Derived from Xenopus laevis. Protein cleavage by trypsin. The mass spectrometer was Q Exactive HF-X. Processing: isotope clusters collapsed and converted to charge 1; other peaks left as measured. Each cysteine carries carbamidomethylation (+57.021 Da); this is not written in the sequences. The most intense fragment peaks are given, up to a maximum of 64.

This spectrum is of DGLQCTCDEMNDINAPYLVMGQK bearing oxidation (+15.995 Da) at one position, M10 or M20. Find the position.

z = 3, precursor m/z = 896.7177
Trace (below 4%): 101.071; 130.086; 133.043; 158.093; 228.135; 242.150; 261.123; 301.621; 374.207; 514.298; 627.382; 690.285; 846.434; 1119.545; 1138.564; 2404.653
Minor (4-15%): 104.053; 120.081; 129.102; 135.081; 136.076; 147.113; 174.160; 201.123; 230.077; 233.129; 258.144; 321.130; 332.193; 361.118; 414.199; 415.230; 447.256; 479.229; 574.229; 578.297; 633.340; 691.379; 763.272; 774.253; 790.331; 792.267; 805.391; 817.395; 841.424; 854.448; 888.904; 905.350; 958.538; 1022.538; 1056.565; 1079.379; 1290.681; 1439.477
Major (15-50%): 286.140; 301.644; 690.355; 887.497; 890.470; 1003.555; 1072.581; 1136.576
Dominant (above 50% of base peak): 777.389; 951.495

M20 carries the modification: DGLQCTCDEMNDINAPYLVM[+15.9949]GQK. The ions y_6 at 691.379, y_8 at 951.495 and y_10 at 1136.576 fit M20 and not M10.

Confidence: 99%
Annotation:
  147.113 y_1
  332.193 y_3
  479.229 y_4
  578.297 y_5
  691.379 y_6
  854.448 y_7
  951.495 y_8
  1022.538 y_9
  1136.576 y_10
  805.391 y_14++
  286.140 b_3
  414.199 b_4
  574.229 b_5
  1079.379 b_9
  1439.477 b_12
  129.102 y_1-H2O
  130.086 y_1-NH3
  415.230 y_4-CH4SO
  514.298 y_5-CH4SO
  627.382 y_6-CH4SO
  887.497 y_8-CH4SO
  958.538 y_9-CH4SO
  1072.581 y_10-CH4SO
  1119.545 y_10-NH3
  258.144 a_3
  361.118 int MND
  374.207 int PYL
  101.071 imm(Q)
  104.053 imm(M)
  133.043 imm(C(cam))
  136.076 imm(Y)